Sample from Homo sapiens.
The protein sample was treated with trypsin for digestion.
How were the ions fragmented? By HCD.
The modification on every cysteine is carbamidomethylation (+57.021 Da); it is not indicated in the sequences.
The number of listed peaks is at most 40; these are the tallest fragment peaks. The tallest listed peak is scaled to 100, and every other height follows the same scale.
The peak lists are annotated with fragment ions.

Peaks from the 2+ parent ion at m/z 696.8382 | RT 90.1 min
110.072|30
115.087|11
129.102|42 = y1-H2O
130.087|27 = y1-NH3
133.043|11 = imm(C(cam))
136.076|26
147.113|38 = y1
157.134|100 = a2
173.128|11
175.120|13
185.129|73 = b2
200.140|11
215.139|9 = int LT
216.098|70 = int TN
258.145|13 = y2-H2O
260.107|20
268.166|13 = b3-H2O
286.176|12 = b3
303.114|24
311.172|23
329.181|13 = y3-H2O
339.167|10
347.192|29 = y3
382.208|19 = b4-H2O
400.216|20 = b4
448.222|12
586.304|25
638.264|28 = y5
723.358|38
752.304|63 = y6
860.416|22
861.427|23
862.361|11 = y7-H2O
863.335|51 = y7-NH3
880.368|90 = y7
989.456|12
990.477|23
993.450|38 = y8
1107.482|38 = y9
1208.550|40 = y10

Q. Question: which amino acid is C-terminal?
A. K, that is, lysine.

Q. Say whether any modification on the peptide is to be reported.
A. No, none to report.

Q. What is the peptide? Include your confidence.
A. ALTNIQNCMAEK [near certain]

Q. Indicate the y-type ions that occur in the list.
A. y1, y3, y5, y6, y7, y8, y9 and y10.

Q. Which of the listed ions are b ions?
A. b2, b3 and b4.

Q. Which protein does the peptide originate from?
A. Uncharacterized protein C8orf76 (C8orf76, Q96K31), residues 241 to 252; it is shared, with other genes numbering 1.